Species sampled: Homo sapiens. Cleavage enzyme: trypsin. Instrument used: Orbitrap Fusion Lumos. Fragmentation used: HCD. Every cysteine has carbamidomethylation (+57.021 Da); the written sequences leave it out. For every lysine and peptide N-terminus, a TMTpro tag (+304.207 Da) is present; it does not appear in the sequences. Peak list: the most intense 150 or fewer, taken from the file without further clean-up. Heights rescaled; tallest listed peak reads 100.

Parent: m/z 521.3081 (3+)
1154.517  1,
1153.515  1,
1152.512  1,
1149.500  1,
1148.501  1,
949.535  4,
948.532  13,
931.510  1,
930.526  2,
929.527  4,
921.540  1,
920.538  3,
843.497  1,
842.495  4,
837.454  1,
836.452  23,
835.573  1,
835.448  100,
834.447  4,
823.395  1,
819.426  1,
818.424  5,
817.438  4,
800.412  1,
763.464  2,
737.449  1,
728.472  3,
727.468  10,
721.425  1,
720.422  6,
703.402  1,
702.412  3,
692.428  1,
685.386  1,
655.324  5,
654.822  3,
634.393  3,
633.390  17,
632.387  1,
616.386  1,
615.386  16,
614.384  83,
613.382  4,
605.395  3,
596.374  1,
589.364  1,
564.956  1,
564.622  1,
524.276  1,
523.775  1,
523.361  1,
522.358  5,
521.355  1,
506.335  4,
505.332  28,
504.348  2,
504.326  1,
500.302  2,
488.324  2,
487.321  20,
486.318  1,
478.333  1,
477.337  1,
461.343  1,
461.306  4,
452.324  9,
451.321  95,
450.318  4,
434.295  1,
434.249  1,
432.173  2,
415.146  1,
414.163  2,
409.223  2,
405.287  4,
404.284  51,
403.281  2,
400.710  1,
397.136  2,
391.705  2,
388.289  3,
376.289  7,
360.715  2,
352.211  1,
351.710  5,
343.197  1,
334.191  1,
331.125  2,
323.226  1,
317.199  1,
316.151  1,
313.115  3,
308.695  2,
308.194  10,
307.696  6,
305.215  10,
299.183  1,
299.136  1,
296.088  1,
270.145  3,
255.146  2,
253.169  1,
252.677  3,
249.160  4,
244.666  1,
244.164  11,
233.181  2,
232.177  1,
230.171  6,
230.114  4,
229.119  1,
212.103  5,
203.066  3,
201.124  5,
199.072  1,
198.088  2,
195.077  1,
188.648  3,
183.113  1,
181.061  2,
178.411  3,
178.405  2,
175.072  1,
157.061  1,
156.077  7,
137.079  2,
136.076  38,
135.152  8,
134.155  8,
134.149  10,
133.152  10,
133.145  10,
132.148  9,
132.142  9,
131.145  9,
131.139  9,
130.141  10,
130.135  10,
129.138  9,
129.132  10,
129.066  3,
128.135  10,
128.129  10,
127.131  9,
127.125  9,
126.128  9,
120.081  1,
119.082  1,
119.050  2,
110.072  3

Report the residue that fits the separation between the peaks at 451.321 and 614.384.
A residue mass of 163.063, that of tyrosine (Y), matches the observed gap of 163.063.

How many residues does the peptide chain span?
Peptide length = 8 residues.

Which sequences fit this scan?
1. VTQSDLYK (prob. 0.99)

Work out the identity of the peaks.
126.128 = reporter, 127.125 = reporter, 127.131 = reporter, 128.129 = reporter, 128.135 = reporter, 129.132 = reporter, 129.138 = reporter, 130.135 = reporter, 130.141 = reporter, 131.139 = reporter, 131.145 = reporter, 132.142 = reporter, 132.148 = reporter, 133.145 = reporter, 133.152 = reporter, 134.149 = reporter, 134.155 = reporter, 135.152 = reporter, 136.076 = Imm-Y, 137.079 = Imm-Y 13C, 175.072 = SD-CO internal, 201.124 = DL-CO internal, 203.066 = SD internal, 212.103 = TQ-H2O internal, 229.119 = DL internal, 230.114 = TQ internal, 299.183 = y2-NH3++, 305.215 = whole tag, 307.696 = y2++, 313.115 = QSD-H2O internal, 316.151 = SDL internal, 331.125 = QSD internal, 376.289 = a1+, 404.284 = b1+, 405.287 = b1+ 13C, 432.173 = TQSD internal, 434.295 = y1-NH3+, 451.321 = y1+, 452.324 = y1+ 13C, 477.337 = a2+, 487.321 = b2-H2O+, 488.324 = b2-H2O+ 13C, 505.332 = b2+, 506.335 = b2+ 13C, 596.374 = y2-H2O+, 605.395 = a3+, 614.384 = y2+, 615.386 = y2+ 13C, 616.386 = y2+ 13C2, 633.390 = b3+, 634.393 = b3+ 13C, 692.428 = a4+, 702.412 = b4-H2O+, 703.402 = b4-NH3+, 720.422 = b4+, 721.425 = b4+ 13C, 727.468 = y3+, 728.472 = y3+ 13C, 817.438 = b5-H2O+, 818.424 = b5-NH3+, 819.426 = b5-NH3+ 13C, 835.448 = b5+, 836.452 = b5+ 13C, 837.454 = b5+ 13C2, 842.495 = y4+, 843.497 = y4+ 13C, 920.538 = a6+, 921.540 = a6+ 13C, 929.527 = y5+, 930.526 = y5+ 13C, 931.510 = b6-NH3+, 948.532 = b6+, 949.535 = b6+ 13C

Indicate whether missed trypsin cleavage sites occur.
None were missed.